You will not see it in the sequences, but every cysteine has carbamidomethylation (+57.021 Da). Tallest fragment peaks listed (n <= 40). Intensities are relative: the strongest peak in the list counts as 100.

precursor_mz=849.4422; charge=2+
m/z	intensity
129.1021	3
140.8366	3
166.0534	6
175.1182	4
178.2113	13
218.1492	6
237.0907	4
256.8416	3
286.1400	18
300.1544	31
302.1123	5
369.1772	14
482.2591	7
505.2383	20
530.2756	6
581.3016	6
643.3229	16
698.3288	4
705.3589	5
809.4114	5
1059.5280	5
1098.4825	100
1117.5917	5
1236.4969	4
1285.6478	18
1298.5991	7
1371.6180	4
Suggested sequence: LADLPEHIIDYAEAK
Probability correct: 0.90
Calculated mass: 1696.8672 Da | Intensity explained: 33% | Cleavages seen: 6 of 14 | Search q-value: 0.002 | Protein: DNA mismatch repair protein Msh2 (LOC113498334, A0A7E5W1F4) | Order not fixed by the main ion series: L1-D3, P5-E6, H7-I8, I9-D10, Y11-E13, A14-K15
Assigned peaks:
129.1021	3	y1-H2O
140.8366	3	unknown
166.0534	6	unknown
175.1182	4	unknown
178.2113	13	unknown
218.1492	6	y2
237.0907	4	unknown
256.8416	3	unknown
286.1400	18	unknown
300.1544	31	b3
302.1123	5	unknown
369.1772	14	unknown
482.2591	7	unknown
505.2383	20	unknown
530.2756	6	y9²⁺
581.3016	6	y5
643.3229	16	y11²⁺
698.3288	4	unknown
705.3589	5	internal PEHIID
809.4114	5	y7
1059.5280	5	y9
1098.4825	100	unknown
1117.5917	5	b10
1236.4969	4	unknown
1285.6478	18	y11
1298.5991	7	unknown
1371.6180	4	unknown

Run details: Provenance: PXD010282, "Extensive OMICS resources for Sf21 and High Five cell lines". The study covers Spodoptera frugiperda and Trichoplusia ni. Conditions of this sample: strain: High Five; material: cells; extract: tryptic peptides, high pH reversed-phase prefractionated; method: MaxQuant Andromeda peak list, HCD FTMS. The proteins underwent trypsin digestion. Fragments with a clear isotope pattern were recalculated as singly charged ions.